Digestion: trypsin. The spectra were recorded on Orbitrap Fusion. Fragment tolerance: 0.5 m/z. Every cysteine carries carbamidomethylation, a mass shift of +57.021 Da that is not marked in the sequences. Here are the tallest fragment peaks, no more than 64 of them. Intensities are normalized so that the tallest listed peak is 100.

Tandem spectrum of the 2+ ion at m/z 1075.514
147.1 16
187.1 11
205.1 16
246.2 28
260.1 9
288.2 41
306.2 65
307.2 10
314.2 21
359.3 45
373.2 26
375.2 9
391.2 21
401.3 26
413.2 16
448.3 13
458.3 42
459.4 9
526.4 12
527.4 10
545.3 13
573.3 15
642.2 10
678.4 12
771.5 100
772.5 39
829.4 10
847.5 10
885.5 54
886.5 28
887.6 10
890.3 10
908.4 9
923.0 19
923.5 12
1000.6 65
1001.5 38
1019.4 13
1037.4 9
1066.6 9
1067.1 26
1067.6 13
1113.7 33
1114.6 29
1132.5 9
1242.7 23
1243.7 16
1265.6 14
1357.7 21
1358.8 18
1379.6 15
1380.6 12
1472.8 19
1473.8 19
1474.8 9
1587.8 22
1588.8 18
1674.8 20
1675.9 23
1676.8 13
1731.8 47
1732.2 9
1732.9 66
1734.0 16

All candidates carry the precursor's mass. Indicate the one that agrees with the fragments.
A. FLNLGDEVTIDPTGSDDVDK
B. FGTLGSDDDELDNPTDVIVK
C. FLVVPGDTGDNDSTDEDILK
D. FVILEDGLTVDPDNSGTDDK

B, peptide FGTLGSDDDELDNPTDVIVK. Matched fragment ions of the b and y series: 7 for A, 23 for B, 7 for C and 3 for D.

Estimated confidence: 0.99
Explained peaks:
| m/z | ion |
|---|---|
| 147.1 | y1 |
| 246.2 | y2 |
| 359.3 | y3 |
| 573.3 | y5 |
| 771.5 | y7 |
| 885.5 | y8 |
| 1000.6 | y9 |
| 1113.7 | y10 |
| 1242.7 | y11 |
| 1357.7 | y12 |
| 1472.8 | y13 |
| 1587.8 | y14 |
| 1674.8 | y15 |
| 1731.8 | y16 |
| 923.0 | y17²⁺ |
| 205.1 | b2 |
| 306.2 | b3 |
| 678.4 | b7 |
| 908.4 | b9 |
| 1037.4 | b10 |
| 1265.6 | b12 |
| 1379.6 | b13 |
| 187.1 | b2-H2O |
| 288.2 | b3-H2O |
| 401.3 | b4-H2O |
| 545.3 | b6-H2O |
| 890.3 | b9-H2O |
| 1019.4 | b10-H2O |
| 1132.5 | b11-H2O |
| 391.2 | a4 |
| 448.3 | a5 |
| 458.3 | y4 or b5-H2O |
| 1066.6 | precursor-H2O²⁺ |
| 772.5 | y7 13C |
| 886.5 | y8 13C |
| 1001.5 | y9 13C |
| 1114.6 | y10 13C |
| 1243.7 | y11 13C |
| 1358.8 | y12 13C |
| 1380.6 | b13 13C |
| 1473.8 | y13 13C |
| 1588.8 | y14 13C |
| 1675.9 | y15 13C |